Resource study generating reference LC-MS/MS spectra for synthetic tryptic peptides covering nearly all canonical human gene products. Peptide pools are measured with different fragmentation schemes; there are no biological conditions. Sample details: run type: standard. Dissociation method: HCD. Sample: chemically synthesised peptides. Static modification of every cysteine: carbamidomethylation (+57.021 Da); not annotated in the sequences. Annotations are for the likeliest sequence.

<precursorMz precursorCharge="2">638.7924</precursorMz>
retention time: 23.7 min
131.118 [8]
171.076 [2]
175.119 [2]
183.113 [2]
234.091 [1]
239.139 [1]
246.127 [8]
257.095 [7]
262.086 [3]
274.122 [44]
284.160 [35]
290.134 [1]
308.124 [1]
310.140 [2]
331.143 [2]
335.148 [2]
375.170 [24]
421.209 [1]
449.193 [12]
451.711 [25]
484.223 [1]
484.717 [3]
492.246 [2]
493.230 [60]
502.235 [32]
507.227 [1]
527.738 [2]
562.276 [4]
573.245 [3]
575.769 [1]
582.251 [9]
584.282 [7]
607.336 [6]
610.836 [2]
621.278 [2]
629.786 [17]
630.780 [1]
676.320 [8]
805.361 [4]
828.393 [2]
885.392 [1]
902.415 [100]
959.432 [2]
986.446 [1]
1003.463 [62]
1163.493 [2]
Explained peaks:
- 175.119: y1
- 335.148: y2
- 449.193: y3
- 562.276: y4
- 676.320: y5
- 805.361: y6
- 902.415: y7
- 451.711: y7++
- 1003.463: y8
- 502.235: y8++
- 1163.493: y9
- 582.251: y9++
- 274.122: b2
- 375.170: b3
- 828.393: b7
- 885.392: y7-NH3
- 493.230: y8-H2O++
- 573.245: y9-H2O++
- 246.127: a2
- 629.786: p-H2O++
- 234.091: int(CT-CO)
- 262.086: int(CT)
Candidate peptides:
* LCTPENINCR [confident]
Modifications: only the fixed ones
Cleavages seen: 9 of 9
Precursor neutral mass: 1275.570 Da
Order not shown by the fragments: none